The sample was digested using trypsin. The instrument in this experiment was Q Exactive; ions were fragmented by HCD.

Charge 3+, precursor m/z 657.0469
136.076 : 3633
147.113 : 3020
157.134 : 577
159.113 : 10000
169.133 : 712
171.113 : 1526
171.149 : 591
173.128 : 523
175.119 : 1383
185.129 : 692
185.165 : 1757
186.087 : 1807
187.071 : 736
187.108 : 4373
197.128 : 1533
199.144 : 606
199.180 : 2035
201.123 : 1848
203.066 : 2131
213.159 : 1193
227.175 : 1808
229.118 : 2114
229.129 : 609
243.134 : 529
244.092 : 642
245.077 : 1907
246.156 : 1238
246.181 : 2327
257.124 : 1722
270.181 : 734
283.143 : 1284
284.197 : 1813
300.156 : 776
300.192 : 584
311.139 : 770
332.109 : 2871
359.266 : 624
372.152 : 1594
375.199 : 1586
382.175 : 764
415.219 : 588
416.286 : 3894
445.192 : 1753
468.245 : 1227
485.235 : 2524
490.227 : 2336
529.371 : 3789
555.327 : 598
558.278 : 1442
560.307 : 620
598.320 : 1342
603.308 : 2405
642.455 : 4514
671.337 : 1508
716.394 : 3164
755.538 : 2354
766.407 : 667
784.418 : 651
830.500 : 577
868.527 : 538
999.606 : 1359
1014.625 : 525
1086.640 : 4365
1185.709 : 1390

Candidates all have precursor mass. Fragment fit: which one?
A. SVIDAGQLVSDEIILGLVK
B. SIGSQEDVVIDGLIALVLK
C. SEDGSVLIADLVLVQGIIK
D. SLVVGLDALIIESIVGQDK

A, sequence SVIDAGQLVSDEIILGLVK.

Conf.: almost certain, 99%
Fragment annotation: 147.113 = y1 | 159.113 = a2 | 171.113 = internal LG | 185.165 = internal VI-CO | 186.087 = internal GQ | 187.071 = internal DA | 187.108 = b2 | 199.180 = internal II-CO | 201.123 = internal ID-CO | 203.066 = internal SD | 213.159 = internal VI | 227.175 = internal II | 229.118 = internal ID | 243.134 = internal EI | 244.092 = internal DAG | 245.077 = internal DE | 246.181 = y2 | 257.124 = internal AGQ | 270.181 = internal GLV | 284.197 = internal ILG | 300.156 = internal IDA | 300.192 = b3 | 332.109 = internal SDE | 359.266 = y3 | 372.152 = internal DAGQ | 415.219 = b4 | 416.286 = y4 | 445.192 = internal SDEI | 468.245 = b5-H2O | 529.371 = y5 | 642.455 = y6 | 671.337 = b7 | 755.538 = y7 | 766.407 = b8-H2O | 784.418 = b8 | 999.606 = y9 | 1086.640 = y10 | 1185.709 = y11